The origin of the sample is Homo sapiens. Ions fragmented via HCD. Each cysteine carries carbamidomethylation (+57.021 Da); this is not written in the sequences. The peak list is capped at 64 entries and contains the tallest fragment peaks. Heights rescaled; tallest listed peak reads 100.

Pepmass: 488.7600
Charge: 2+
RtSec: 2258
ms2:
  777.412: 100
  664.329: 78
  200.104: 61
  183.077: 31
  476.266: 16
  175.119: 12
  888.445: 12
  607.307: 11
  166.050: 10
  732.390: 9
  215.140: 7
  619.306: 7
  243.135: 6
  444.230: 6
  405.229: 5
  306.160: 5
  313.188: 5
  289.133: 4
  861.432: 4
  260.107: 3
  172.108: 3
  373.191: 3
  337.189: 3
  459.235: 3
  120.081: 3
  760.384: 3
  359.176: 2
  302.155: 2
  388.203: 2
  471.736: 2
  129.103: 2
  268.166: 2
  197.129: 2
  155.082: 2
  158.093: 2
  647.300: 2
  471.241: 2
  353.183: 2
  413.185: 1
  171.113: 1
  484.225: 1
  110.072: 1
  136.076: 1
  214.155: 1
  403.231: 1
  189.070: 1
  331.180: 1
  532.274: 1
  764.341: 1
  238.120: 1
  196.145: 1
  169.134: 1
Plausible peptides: {"AQLGMAVMR": "99%"}
Elemental formula: C40H73N13O11S2
Theoretical neutral mass: 975.4994 Da
Protein match: Histone-lysine N-methyltransferase SMYD1 (SMYD1, Q8NB12)
Position in protein: 390-398
Protein's organism: Homo sapiens
Neutral mass: 975.505 Da
Ion assignments: 158.09 y1-NH3 | 171.11 internal-LG | 172.11 a2 | 175.12 y1 | 183.08 b2-NH3 | 189.07 internal-GM | 200.10 b2 | 260.11 internal-GMA | 289.13 y2-NH3 | 302.16 internal-LGM | 306.16 y2 | 313.19 b3 | 353.18 b4-NH3 | 359.18 internal-GMAV | 373.19 internal-LGMA | 388.20 y3-NH3 | 405.23 y3 | 459.24 y4-NH3 | 476.27 y4 | 484.23 b5-NH3 | 607.31 y5 | 647.30 y6-NH3 | 664.33 y6 | 760.38 y7-NH3 | 777.41 y7 | 888.45 y8-NH3